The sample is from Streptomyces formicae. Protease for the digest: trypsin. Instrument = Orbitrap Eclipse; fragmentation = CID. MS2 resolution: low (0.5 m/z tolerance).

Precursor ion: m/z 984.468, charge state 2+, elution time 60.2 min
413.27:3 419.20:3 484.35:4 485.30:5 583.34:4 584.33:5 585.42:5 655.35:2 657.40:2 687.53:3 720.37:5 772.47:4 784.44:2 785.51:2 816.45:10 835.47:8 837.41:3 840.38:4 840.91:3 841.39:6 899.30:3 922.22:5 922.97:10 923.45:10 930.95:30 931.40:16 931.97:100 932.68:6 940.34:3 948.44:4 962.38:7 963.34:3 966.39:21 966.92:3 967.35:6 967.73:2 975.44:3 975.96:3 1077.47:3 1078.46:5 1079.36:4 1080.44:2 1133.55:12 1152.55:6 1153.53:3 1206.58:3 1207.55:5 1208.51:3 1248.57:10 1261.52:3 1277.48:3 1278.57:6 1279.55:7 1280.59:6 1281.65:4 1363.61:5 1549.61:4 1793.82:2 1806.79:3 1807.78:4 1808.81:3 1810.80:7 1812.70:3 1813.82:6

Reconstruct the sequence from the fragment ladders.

A precursor at m/z 984.468 with charge 2+ means a neutral mass of 1966.921 Da.

y series, C-terminal residue first, counted from water plus a proton (19.018):
y(n) 687.53: +668.51 = a stretch that the mass alone does not identify
y(n) 816.45: +128.92 = E
y(n) 931.40: +114.95 = D
y(n) 1133.55: +202.15 = a gap that could be A + M, or D + S, or T + T
y(n) 1248.57: +115.02 = D
y(n) 1363.61: +115.04 = D
y(n) 1549.61: +186.00 = W
Spacing between the final y ion and MH+: 418.32 = N with the terminal +304.21

The b ladder begins at 1.007 (a proton) and is read from the N-terminus:
b1 419.20: +418.19 = N with the terminal +304.21
b3 720.37: +301.17 = a gap that could be D + W
b4 835.47: +115.10 = D
b(n) 1152.55: +317.08 = a gap that could be M + W
b(n) 1793.82: +641.27 = a stretch that the mass alone does not identify
MH+ minus water minus the last b ion: 156.10 = R

Across the two ladders, b 1793.82 to the complement of y 687.53: 512.41 = a stretch that the mass alone does not identify

Sequence with mass gaps: (+304.21)-NWDD[202.15]DE[512.41]R.

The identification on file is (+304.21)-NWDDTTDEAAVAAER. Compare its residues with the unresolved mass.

TT accounts for the 202.15 gap (calc. 202.095).
AAVAAE accounts for the 512.41 gap (calc. 512.259).
Peptide mass: 1966.919 Da (calculated).

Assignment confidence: 99%
Fragment ions: {"b1+": 419.20, "y7+": 687.53, "b3+": 720.37, "y8+": 816.45, "b4+": 835.47, "y9+": 931.40, "parent-H2O++": 975.44, "y11+": 1133.55, "b7+": 1152.55, "b7+ isotope": 1153.53, "y12+": 1248.57, "y13+": 1363.61, "y14+": 1549.61, "b14+": 1793.82}